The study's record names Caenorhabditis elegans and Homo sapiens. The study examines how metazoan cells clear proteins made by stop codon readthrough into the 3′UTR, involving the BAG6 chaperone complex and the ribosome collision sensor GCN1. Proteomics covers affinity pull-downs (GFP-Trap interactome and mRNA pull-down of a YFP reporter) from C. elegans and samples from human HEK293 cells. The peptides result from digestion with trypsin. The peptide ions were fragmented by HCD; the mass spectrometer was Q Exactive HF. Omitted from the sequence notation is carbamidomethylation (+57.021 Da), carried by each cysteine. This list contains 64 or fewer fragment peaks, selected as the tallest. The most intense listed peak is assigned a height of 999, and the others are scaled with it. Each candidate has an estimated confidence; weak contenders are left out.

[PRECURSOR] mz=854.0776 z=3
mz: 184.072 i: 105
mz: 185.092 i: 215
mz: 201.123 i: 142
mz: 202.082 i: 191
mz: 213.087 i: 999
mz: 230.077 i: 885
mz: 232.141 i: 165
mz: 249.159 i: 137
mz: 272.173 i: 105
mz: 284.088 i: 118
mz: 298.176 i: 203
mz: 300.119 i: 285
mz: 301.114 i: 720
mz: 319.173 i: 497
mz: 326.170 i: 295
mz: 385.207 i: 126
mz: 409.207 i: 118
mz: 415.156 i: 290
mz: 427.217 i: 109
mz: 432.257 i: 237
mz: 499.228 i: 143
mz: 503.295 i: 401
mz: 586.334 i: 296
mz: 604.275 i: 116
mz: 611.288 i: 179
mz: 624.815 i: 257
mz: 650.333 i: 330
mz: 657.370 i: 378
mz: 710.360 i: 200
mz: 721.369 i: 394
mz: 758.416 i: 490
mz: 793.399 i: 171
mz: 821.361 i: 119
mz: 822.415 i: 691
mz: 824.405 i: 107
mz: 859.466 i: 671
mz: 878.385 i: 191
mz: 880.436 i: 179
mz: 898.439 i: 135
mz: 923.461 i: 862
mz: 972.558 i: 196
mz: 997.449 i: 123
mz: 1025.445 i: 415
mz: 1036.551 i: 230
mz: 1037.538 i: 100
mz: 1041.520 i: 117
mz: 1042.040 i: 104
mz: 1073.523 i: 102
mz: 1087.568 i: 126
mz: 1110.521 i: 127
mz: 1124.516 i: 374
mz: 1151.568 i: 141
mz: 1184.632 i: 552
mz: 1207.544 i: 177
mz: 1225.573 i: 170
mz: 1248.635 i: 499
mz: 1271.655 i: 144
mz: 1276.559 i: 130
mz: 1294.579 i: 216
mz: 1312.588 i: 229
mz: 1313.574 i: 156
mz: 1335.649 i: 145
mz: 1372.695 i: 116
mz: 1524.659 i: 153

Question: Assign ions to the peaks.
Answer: 232.141 = y2; 319.173 = y3; 432.257 = y4; 503.295 = y5; 650.333 = y6; 721.369 = y7; 822.415 = y8; 923.461 = y9; 1036.551 = y10; 1151.568 = y11; 1248.635 = y12; 624.815 = y12 2+; 1335.649 = y13; 1073.523 = y21 2+; 230.077 = b2; 301.114 = b3; 415.156 = b4; 821.361 = b8; 878.385 = b9; 1025.445 = b10; 1124.516 = b11; 1225.573 = b12; 1312.588 = b13; 1524.659 = b15; 586.334 = y6-CH4SO; 657.370 = y7-CH4SO; 758.416 = y8-CH4SO; 859.466 = y9-CH4SO; 1184.632 = y12-CH4SO; 1271.655 = y13-CH4SO; 284.088 = b3-NH3; 1207.544 = b12-H2O; 604.275 = b12-H2O 2+; 1294.579 = b13-H2O; 202.082 = a2; 997.449 = a10; 185.092 = internal-SP; 201.123 = internal-VT; 213.087 = internal-PD; 300.119 = internal-SPD; 326.170 = internal-PDI; 385.207 = internal-VTSP; 427.217 = internal-PDIT

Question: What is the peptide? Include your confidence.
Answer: NDANPATHGFVTSPDITTAM(ox)AISGR
How sure: 99%

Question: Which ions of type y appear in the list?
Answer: y2, y3, y4, y5, y6, y7, y8, y9, y10, y11, y12, y13 and y21.

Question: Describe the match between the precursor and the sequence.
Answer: A theoretical m/z of 854.0747 puts the error at +3.4 ppm.